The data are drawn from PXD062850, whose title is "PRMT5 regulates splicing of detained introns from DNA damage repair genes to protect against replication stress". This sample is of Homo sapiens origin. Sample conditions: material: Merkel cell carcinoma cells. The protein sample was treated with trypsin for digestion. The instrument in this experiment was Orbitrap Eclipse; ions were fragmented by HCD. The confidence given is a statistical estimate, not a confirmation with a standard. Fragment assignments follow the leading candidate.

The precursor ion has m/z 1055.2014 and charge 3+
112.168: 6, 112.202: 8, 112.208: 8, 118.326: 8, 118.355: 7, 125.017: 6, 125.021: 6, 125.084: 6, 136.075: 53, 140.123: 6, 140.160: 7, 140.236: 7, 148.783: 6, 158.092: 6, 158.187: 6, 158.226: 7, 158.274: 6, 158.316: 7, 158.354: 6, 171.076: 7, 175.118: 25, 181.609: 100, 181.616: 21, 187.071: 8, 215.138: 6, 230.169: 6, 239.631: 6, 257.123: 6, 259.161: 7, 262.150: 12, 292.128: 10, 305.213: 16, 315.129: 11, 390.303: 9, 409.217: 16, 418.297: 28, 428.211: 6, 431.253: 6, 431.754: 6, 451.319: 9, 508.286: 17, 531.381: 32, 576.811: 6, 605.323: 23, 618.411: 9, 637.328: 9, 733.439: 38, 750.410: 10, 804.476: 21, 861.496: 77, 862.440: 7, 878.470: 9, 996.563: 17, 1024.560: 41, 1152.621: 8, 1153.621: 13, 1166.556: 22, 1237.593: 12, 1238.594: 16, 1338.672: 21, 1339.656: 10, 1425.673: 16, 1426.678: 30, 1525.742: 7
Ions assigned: 136.075: Y immonium, 158.092: y1-NH3, 175.118: y1, 187.071: internal-DA, 215.138: internal-IT, 257.123: internal-QQ, 262.150: y2, 292.128: internal-YQ, 305.213: intact tag, 315.129: internal-QGE, 390.303: a1, 409.217: y3, 418.297: b1, 428.211: internal-QGEI, 508.286: y4, 531.381: b2, 618.411: b3, 637.328: y5, 733.439: b4, 750.410: y6, 804.476: b5, 861.496: b6, 878.470: y7, 996.563: a7, 1024.560: b7, 1152.621: b8, 1166.556: y9, 1237.593: y10, 1238.594: y10 iso1, 1338.672: b10, 1425.673: y12
Hits:
#1 [+304.2071]-LISDAGYQGEITSVSTAC[+57.0215]QQLEVFSR [high, 99%]
Modified residues: a TMTpro tag on the N-terminus and carbamidomethylation on C18
Monoisotopic mass: 3162.5828 Da
Error: -0.1 ppm
Share of listed intensity explained: 61%
Protein's organism: Homo sapiens
Precursor neutral mass: 3162.582 Da